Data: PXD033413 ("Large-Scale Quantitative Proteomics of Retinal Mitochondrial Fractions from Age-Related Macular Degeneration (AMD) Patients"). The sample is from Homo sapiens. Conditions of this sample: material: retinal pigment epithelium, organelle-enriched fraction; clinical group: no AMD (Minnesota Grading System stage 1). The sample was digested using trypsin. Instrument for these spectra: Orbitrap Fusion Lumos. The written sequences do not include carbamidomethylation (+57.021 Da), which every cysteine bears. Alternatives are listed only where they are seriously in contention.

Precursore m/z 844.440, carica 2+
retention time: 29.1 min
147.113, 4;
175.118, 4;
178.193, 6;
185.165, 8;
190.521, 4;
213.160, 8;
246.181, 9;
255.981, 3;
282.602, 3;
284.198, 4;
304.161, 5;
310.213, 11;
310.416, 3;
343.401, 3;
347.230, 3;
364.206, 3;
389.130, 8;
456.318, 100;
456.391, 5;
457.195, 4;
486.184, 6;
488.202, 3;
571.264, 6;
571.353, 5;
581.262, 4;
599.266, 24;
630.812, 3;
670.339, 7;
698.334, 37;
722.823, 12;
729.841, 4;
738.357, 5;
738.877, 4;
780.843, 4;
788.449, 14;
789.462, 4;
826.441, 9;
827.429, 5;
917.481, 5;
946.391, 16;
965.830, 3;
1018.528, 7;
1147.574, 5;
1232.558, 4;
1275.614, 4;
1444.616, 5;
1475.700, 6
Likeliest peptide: LVAEQETEPSKELSK (confidence 0.99)
Modifications: none
Theoretical neutral mass: 1686.8676 Da
Matched intensity: 19%
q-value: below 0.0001
Taxon: Homo sapiens
Peak annotations:
147.113, 4 "y1";
175.118, 4 "?";
178.193, 6 "?";
185.165, 8 "a2";
190.521, 4 "?";
213.160, 8 "b2";
246.181, 9 "?";
255.981, 3 "?";
282.602, 3 "?";
284.198, 4 "b3";
304.161, 5 "?";
310.213, 11 "?";
310.416, 3 "?";
343.401, 3 "?";
347.230, 3 "y3";
364.206, 3 "?";
389.130, 8 "?";
456.318, 100 "?";
456.391, 5 "?";
457.195, 4 "?";
486.184, 6 "?";
488.202, 3 "?";
571.264, 6 "?";
571.353, 5 "?";
581.262, 4 "?";
599.266, 24 "?";
630.812, 3 "?";
670.339, 7 "b6";
698.334, 37 "?";
722.823, 12 "?";
729.841, 4 "y13-NH3++";
738.357, 5 "y13++";
738.877, 4 "?";
780.843, 4 "?";
788.449, 14 "y7";
789.462, 4 "?";
826.441, 9 "?";
827.429, 5 "?";
917.481, 5 "y8";
946.391, 16 "?";
965.830, 3 "?";
1018.528, 7 "y9";
1147.574, 5 "y10";
1232.558, 4 "?";
1275.614, 4 "?";
1444.616, 5 "?";
1475.700, 6 "y13"